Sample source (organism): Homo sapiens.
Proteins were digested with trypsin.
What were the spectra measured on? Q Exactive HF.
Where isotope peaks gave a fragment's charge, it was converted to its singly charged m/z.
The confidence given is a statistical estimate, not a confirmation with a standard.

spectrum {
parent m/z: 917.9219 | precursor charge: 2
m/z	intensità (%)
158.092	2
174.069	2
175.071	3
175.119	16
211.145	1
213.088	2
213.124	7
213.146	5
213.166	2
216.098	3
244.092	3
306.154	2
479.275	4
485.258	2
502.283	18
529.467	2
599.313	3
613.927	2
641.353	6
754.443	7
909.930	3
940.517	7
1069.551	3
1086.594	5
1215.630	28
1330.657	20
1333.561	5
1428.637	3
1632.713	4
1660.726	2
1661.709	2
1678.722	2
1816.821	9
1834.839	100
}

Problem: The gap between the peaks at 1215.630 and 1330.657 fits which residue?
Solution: The gap is 115.027, which matches aspartate (D), residue mass 115.027.

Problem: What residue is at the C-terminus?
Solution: Arginine, symbol R.

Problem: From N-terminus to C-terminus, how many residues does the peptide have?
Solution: It contains 15 residues.

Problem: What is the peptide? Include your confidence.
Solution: SSSQDDEEWLRPVMR
Confidence: 0.99

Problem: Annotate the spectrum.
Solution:
- y1-NH3, 158.09
- b2, 175.07
- y1, 175.12
- internal-SQ, 216.10
- b3-H2O, 244.09
- y7++, 479.28
- y4-NH3, 485.26
- y4, 502.28
- y9-H2O++, 599.31
- y5-NH3, 641.35
- y6-NH3, 754.44
- y7-NH3, 940.52
- y8-NH3, 1069.55
- y8, 1086.59
- y9, 1215.63
- y10, 1330.66
- b11, 1333.56
- b14, 1660.73
- prec, 1834.84

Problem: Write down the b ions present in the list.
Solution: b2, b11 and b14.